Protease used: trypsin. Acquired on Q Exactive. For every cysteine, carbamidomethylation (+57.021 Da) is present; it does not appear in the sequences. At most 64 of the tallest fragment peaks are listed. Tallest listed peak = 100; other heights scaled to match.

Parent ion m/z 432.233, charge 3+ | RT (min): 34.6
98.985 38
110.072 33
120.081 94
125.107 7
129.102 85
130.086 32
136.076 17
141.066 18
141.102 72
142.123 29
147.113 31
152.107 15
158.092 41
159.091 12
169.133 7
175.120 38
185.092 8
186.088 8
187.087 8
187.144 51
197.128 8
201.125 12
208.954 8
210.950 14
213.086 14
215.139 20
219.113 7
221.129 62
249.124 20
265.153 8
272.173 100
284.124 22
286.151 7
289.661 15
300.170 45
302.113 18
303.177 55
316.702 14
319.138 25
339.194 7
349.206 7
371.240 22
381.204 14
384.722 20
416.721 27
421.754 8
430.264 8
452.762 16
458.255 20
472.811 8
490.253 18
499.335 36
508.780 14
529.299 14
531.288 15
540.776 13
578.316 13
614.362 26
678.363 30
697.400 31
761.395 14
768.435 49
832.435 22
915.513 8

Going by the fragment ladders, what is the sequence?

The uncharged mass of the precursor at m/z 432.233 (3+) is 1293.677 Da.

Beginning at water plus a proton (19.018), read the y ions from the C-terminus:
y1 175.120: +156.102 = R
y2 272.173: +97.053 = P
y3 371.240: +99.067 = V
y4 499.335: +128.095 = K
y5 614.362: +115.027 = D
y6 761.395: +147.033 = M(+15.99)
y7 832.435: +71.040 = A
MH+ minus the last y ion: 462.25 = residues left unassigned

These singly charged ions give only part of the sequence: {462.25}AM[+15.9949]DKVPR.

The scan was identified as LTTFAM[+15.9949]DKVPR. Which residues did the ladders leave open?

The gap of 462.25 is LTTF, calculated 462.248.
Whole peptide: calculated 1293.675 Da, measured 1293.677.

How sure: very high, 99%
Fragment matches:
ion	m/z
y1	175.120
y2	272.173
y3	371.240
y4	499.335
y5	614.362
y6	761.395
y6^2	381.204
y7	832.435
y7^2	416.721
y8^2	490.253
y9^2	540.776
b2	215.139
y1-NH3	158.092
y6-CH4SO	697.400
y6-CH4SO^2	349.206
y7-CH4SO	768.435
y7-CH4SO^2	384.722
y8-CH4SO^2	458.255
y9-CH4SO^2	508.780
b2-H2O	197.128
a2	187.144
imm F	120.081